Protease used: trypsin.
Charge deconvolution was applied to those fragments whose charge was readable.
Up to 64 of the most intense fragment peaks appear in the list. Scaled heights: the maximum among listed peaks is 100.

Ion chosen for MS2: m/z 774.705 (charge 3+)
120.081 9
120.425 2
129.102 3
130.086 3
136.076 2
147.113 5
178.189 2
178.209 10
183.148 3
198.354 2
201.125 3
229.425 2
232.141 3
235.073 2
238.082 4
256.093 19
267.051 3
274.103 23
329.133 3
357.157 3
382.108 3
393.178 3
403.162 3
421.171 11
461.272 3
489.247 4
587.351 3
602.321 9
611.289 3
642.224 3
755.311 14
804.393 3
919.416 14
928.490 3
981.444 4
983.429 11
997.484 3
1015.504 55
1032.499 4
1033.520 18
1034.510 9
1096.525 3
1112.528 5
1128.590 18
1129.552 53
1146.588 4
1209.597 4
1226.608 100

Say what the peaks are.
y(1) +K = 147.11 | y(4) +NTV = 461.27 | y(7) +NND = 804.39 | y(8) +D = 919.42 | y(9) +L = 1032.50 | y(10) +P = 1129.55 | y(11) +P = 1226.61 | b(2) +SM(ox) = 235.07 | b(3) +M(ox) = 382.11 | b(5) +PY = 642.22 | b(6) +L = 755.31 | b(8) +LD = 983.43 | b(9) +L = 1096.53 | y(1)-H2O = 129.10 | y(1)-NH3 = 130.09 | y(10)-NH3 = 1112.53 | y(11)-NH3 = 1209.60 | int TV = 201.13 | int PYLLD = 602.32 | immonium Y = 136.08

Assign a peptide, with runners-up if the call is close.
SM(ox)M(ox)PYLLDLPPLDNNDNTVK
Posterior probability: 0.99

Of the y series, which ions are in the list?
y1, y4, y7, y8, y9, y10 and y11.

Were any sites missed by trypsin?
No missed cleavages.

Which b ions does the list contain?
b2, b3, b5, b6, b8 and b9.

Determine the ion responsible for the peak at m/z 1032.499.
The identity of the m/z 1032.499 peak is y(9): the last 9 residues (LDNNDNTVK), charge 1+.